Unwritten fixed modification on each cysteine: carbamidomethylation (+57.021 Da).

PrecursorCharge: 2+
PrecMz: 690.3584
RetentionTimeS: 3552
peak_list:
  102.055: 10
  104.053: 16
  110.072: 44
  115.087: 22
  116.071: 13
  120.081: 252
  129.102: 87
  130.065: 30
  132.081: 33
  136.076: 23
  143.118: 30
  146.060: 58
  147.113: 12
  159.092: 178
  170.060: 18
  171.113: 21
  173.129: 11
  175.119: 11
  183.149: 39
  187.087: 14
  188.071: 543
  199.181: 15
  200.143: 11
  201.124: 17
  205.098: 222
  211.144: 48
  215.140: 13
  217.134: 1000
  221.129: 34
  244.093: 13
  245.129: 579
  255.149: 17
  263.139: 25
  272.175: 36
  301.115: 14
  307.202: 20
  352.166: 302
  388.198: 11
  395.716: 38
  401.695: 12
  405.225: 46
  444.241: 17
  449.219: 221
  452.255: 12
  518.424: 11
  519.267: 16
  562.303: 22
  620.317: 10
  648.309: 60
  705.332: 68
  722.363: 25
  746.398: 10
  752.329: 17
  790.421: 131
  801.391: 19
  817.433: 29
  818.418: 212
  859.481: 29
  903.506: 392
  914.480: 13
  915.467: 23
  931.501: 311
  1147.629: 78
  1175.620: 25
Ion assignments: y1 +W = 205.098; y2 +F = 352.166; y3 +P = 449.219; y4 +L = 562.303; b3 +TFR = 405.225; b4 +N = 519.267; b5 +E = 648.309; b6 +G = 705.332; b7 +L = 818.418; b8 +L = 931.501; b10 +PF = 1175.620; y1-H2O = 187.087; b3-NH3 = 388.198; b7-NH3 = 801.391; b8-NH3 = 914.480; a2 = 221.129; a5 = 620.317; a7 = 790.421; a8 = 903.506; a10 = 1147.629; int NEG = 301.115; immonium E = 102.055; immonium F = 120.081; immonium W = 159.092
Call: TFRNEGLLPFW
Est. probability: 99%
Modifications: none; Chemical formula: C67H94N16O16; Share of listed intensity explained: 47%; Bond coverage: 8 of 10; Protein: ADP/ATP translocase (BOX15_Mlig015634g1, A0A267FYQ0); Measured neutral mass: 1378.702 Da; Order not fixed by the main ion series: T1-R3

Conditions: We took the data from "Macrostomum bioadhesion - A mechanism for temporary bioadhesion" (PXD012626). Species sampled: Macrostomum lignano. The sample: strain: DV1. Digested with trypsin. MS/MS on Q Exactive, fragmentation by HCD.